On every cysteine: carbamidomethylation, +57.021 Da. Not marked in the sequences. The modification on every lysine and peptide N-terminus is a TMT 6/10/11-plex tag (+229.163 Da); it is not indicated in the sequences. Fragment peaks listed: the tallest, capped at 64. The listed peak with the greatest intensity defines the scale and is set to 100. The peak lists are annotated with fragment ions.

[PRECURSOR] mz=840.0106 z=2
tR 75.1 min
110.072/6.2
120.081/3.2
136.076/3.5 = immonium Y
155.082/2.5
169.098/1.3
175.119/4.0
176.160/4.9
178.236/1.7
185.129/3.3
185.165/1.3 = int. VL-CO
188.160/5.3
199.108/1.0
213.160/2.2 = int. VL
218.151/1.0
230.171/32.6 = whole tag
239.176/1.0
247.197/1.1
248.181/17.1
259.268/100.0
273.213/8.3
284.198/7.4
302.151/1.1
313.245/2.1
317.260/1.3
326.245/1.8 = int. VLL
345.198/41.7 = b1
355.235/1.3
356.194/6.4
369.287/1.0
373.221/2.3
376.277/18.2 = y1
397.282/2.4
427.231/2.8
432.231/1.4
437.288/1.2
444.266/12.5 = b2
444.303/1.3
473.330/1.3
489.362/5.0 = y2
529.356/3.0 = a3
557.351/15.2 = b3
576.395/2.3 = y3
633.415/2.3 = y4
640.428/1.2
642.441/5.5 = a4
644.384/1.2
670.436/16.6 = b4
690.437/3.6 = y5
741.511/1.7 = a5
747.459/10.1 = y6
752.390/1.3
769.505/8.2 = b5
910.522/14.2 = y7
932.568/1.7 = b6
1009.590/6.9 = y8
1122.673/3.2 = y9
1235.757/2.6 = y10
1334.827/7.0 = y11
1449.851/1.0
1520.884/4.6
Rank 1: N[Deamidated]VLLVYGGGSIK
P(correct): 99%
Other contenders: none found
Mods: deamidation on N1
Molecular formula: C72[13C]8H133N15[15N]2O21
Mass error: -0.3 ppm
Intensity explained: 52%
Bonds covered: 11 of 11
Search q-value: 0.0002
Neutral mass: 1678.007 Da
Residues whose order the peaks leave open: none

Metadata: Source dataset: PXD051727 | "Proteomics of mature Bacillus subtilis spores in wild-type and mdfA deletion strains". Sample origin: Bacillus subtilis PY79. Experimental condition: strain: PY79; material: mature spores; extract: high pH reversed-phase peptide fraction; fraction: 5. Proteins were cut into peptides with trypsin. MS/MS acquired on Orbitrap Fusion.